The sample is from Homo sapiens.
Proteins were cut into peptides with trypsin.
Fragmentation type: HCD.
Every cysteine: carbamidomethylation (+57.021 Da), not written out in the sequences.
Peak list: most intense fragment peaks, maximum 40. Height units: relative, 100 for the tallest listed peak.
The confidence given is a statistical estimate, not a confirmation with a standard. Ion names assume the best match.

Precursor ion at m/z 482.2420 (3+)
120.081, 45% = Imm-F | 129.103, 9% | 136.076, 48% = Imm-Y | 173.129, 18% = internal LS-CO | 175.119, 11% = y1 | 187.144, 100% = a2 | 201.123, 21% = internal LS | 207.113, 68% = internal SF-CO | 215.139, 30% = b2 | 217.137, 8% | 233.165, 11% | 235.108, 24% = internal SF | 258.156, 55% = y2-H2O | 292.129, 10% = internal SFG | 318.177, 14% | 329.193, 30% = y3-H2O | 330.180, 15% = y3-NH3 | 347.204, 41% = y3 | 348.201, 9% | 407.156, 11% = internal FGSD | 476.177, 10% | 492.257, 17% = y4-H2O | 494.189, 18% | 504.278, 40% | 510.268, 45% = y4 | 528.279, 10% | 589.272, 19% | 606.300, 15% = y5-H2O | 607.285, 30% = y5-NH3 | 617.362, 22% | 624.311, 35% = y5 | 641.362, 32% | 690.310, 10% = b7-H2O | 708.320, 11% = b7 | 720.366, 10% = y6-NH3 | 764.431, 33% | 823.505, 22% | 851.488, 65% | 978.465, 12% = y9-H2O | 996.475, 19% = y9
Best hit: TLSFGSDLNYATR - confident
Modified residues: none
Monoisotopic mass: 1443.6994 Da
Mass error: +3.3 ppm
Intensity explained: 69%
Bonds covered: 7 of 12
Order not fixed by the main ion series: T1-L2, S3-F4, G5-D7, A11-T12